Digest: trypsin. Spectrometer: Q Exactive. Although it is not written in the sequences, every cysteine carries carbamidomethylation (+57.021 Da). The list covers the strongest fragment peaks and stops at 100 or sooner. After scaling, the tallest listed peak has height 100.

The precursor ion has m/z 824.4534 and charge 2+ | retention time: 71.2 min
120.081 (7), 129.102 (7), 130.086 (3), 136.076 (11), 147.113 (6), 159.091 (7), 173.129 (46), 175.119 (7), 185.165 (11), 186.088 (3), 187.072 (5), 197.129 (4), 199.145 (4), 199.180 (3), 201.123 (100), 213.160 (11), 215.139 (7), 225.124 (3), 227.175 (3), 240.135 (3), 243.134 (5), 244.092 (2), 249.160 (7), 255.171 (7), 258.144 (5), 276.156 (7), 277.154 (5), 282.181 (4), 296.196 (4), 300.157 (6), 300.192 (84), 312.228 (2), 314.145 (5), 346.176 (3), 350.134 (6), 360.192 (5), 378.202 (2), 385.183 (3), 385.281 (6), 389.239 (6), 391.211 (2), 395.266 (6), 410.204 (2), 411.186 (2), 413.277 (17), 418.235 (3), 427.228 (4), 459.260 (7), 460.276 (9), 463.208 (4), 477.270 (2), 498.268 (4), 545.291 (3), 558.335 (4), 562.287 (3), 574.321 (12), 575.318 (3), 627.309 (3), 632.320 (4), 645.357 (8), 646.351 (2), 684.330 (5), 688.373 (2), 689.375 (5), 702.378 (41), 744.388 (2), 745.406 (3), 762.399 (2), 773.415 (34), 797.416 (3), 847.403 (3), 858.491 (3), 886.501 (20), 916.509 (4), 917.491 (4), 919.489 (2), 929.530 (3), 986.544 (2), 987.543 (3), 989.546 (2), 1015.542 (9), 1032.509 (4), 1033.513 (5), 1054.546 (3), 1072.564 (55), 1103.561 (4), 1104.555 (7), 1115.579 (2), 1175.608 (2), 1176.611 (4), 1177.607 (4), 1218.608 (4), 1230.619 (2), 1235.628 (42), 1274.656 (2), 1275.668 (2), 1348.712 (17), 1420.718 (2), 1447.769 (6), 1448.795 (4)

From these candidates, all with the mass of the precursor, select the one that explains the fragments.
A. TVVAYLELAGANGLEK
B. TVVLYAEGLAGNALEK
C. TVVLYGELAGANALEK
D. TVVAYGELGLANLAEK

C.

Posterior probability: 99%
Annotation: 129.10 [y1-H2O], 130.09 [y1-NH3], 136.08 [imm(Y)], 147.11 [y1], 173.13 [a2], 185.17 [int(VL-CO)], 186.09 [int(AN)], 187.07 [int(GE)], 199.15 [int(VV)], 201.12 [b2], 213.16 [int(VL)], 215.14 [int(EL-CO)], 225.12 [int(EL-H2O)], 243.13 [int(EL)], 249.16 [int(LY-CO)], 258.14 [y2-H2O], 276.16 [y2], 277.15 [int(LY)], 282.18 [b3-H2O], 300.16 [int(GEL)], 300.19 [b3], 312.23 [int(VVL)], 314.15 [int(AGAN)], 350.13 [int(YGE)], 378.20 [y8-H2O 2+], 385.28 [a4], 389.24 [y3], 395.27 [b4-H2O], 413.28 [b4], 460.28 [y4], 558.34 [b5-H2O], 574.32 [y5], 645.36 [y6], 702.38 [y7], 744.39 [b7-H2O], 762.40 [b7], 773.42 [y8], 886.50 [y9], 1015.54 [y10], 1054.55 [y11-H2O], 1072.56 [y11], 1218.61 [y12-NH3], 1235.63 [y12], 1348.71 [y13], 1447.77 [y14]